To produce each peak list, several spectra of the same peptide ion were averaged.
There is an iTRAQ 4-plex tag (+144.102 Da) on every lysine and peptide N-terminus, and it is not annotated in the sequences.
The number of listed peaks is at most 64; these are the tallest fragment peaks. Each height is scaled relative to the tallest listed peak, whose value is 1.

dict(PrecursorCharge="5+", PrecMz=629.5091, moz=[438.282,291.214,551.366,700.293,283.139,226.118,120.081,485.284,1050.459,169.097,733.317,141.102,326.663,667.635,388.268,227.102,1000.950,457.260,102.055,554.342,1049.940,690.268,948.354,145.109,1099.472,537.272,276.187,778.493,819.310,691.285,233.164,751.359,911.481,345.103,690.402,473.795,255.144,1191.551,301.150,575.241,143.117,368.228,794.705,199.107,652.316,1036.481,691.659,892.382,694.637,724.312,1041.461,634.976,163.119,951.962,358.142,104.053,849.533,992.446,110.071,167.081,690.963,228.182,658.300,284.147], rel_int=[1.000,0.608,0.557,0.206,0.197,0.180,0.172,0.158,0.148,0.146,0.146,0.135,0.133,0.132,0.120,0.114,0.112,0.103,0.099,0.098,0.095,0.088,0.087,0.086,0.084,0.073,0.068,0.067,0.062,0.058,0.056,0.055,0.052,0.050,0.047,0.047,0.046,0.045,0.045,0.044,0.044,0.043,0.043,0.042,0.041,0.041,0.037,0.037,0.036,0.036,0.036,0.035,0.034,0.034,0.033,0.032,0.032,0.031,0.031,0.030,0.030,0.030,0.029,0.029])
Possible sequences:
- RSS(ph)PVPRS(ph)PDREDGEEVPAGGILFK (75%)
- RS(ph)SPVPRS(ph)PDREDGEEVPAGGILFK (25%)
Same sequence; the site is what is uncertain.
Source protein: Synemin (Synm, Q70IV5); Species: Mus musculus
Fragment annotation, assuming the first: [(438.282, "y2"), (291.214, "y1"), (551.366, "y3"), (700.293, "b16 3+"), (283.139, "internal-PAGG"), (226.118, "internal-PAG"), (120.081, "F immonium"), (1050.459, "b16 2+ isotope"), (169.097, "internal-PA"), (733.317, "b17 3+"), (141.102, "internal-PA-CO"), (1000.950, "b16-H3PO4 2+"), (457.260, "b3-H3PO4"), (102.055, "E immonium"), (1049.940, "b16 2+"), (145.109, "intact tag"), (1099.472, "b17 2+"), (537.272, "b8-H3PO4 2+"), (276.187, "y3 2+"), (778.493, "y6"), (751.359, "b5"), (473.795, "y8 2+"), (1191.551, "b21-H3PO4 2+"), (892.382, "b13 2+"), (849.533, "y7"), (284.147, "internal-PAGG isotope")]

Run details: organism=Mus musculus. Tandem mass spectra were obtained by HCD.